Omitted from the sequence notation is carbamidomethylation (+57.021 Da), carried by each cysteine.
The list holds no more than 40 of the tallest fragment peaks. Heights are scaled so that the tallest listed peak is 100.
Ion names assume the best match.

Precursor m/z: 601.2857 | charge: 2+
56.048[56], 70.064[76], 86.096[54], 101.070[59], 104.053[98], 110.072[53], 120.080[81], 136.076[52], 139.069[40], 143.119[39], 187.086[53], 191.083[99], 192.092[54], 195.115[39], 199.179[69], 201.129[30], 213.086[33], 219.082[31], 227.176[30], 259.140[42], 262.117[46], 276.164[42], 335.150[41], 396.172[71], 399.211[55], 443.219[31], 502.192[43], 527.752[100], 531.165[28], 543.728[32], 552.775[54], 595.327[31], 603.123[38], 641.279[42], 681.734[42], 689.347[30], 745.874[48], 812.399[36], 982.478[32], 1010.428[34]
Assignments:
276.164: y2
812.399: y6
527.752: y8++
262.117: b2
259.140: y2-NH3
502.192: b4-NH3
1010.428: b8-NH3
86.096: imm L/I
101.070: imm Q
104.053: imm M
120.080: imm F
136.076: imm Y
Best candidate: FNQEMYITR
Assignment confidence: probable, 95%
Molecular formula: C53H80N14O16S; Theoretical neutral mass: 1200.5597 Da; Precursor error: -2.4 ppm

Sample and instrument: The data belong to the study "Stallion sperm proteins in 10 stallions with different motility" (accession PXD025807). The biological source of the sample is Equus caballus. Sample details: material: spermatozoa; method: reversed-phase UHPLC, positive ESI, Q-TOF, auto MS/MS, label-free. enzyme=trypsin. Dissociation method: CID.